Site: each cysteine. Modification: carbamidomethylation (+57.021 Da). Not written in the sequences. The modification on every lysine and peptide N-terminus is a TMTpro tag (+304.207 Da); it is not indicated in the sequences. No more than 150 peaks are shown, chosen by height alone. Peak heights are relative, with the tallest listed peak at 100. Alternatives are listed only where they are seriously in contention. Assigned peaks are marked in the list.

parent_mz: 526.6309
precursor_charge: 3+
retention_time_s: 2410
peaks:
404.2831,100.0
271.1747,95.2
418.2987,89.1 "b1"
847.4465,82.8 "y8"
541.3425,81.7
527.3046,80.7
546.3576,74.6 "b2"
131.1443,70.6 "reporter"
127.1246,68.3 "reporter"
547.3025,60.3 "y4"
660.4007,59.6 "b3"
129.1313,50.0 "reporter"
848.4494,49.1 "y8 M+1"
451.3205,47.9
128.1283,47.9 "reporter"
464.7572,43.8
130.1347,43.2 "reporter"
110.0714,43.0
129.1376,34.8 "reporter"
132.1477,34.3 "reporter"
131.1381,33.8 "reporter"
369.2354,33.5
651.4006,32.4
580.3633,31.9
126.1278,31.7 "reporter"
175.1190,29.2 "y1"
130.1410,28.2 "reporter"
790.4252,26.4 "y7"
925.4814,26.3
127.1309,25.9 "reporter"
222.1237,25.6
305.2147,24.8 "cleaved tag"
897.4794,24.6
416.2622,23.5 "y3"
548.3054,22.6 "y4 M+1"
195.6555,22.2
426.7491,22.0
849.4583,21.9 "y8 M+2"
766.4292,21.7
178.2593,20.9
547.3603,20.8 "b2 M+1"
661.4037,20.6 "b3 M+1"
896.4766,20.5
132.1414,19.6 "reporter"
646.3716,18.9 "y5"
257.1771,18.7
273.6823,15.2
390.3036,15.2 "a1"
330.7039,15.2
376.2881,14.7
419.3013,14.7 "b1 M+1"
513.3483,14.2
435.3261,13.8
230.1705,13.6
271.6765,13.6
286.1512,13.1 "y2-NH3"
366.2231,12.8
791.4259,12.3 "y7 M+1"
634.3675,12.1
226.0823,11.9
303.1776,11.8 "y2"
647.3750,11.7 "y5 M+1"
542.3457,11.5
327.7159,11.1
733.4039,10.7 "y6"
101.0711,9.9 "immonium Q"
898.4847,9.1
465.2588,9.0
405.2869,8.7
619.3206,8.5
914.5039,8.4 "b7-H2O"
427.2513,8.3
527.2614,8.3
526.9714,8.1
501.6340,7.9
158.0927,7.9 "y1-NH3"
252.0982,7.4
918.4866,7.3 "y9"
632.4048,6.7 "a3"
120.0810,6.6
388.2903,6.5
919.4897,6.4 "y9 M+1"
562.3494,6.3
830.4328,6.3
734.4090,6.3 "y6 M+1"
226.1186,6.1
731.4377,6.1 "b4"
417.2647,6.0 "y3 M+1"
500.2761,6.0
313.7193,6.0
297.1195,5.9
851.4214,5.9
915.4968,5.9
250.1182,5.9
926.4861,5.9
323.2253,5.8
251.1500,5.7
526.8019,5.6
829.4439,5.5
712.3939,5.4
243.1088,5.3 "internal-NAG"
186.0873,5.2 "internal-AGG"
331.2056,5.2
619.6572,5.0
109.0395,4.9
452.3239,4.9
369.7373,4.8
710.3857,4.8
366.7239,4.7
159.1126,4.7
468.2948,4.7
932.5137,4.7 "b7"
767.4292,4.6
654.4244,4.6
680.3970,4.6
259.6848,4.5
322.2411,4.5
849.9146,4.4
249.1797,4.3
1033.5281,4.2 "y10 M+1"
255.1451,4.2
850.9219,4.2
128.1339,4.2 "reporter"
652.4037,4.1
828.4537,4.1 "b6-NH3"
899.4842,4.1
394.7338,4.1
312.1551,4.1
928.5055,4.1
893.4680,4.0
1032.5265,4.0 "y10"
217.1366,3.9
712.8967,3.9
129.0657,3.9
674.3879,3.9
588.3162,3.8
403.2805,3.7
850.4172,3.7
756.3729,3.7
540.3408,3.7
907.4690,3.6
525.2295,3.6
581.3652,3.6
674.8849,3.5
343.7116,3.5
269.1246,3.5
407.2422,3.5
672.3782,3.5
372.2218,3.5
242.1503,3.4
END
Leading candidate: IQNAGGSVMIQR
Confidence in the match: 99%
Modifications: only the fixed ones
Molecular formula: C60[13C]7H117N19[15N]2O20S
Cleavages seen: 11 of 11
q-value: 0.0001
Measured neutral mass: 1576.871 Da

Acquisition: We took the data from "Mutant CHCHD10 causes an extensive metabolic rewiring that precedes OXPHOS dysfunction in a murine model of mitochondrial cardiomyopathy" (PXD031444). The sample was sourced from Mus musculus. Conditions of this sample: material: heart. Digestion enzyme: trypsin. Fragment spectra were generated by HCD and measured on Orbitrap Fusion Lumos.